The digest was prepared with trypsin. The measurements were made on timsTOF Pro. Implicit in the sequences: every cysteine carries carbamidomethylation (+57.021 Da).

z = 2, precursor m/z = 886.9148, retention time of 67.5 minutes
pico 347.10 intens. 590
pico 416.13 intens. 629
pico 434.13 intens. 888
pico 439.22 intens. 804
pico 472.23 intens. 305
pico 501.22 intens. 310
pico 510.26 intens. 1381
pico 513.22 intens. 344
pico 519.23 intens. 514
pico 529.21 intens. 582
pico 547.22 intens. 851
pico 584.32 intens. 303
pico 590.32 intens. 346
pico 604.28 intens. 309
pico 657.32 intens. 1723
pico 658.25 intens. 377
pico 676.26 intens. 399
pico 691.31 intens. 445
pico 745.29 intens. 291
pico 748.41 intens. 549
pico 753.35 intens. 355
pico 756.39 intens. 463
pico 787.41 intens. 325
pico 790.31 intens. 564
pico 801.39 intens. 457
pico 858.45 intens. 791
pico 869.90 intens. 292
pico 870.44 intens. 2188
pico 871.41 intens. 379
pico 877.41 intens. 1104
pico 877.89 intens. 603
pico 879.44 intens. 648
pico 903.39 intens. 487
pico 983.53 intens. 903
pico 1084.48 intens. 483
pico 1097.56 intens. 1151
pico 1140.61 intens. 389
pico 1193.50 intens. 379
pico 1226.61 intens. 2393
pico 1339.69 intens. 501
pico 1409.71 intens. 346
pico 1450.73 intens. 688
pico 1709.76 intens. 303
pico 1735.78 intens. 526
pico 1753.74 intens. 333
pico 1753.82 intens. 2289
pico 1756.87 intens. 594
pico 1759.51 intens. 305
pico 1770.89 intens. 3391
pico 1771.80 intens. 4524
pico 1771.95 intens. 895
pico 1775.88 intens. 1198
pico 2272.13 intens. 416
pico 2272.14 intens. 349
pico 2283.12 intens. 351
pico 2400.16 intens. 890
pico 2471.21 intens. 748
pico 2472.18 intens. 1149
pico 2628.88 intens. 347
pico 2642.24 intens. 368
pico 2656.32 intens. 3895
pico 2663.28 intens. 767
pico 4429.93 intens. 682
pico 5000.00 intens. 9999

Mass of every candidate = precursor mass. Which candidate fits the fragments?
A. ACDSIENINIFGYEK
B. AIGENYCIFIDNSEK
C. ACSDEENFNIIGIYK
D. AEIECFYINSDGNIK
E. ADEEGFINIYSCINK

A - ACDSIENINIFGYEK.

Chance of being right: 99%
Fragment annotation: 347.10 (b3+), 416.13 (b4-H2O+), 434.13 (b4+), 439.22 (y3+), 529.21 (b5-H2O+), 547.22 (b5+), 658.25 (b6-H2O+), 676.26 (b6+), 756.39 (y6+), 790.31 (b7+), 870.44 (y7+), 903.39 (b8+), 983.53 (y8+), 1097.56 (y9+), 1226.61 (y10+), 1339.69 (y11+), 1409.71 (y12-NH3+)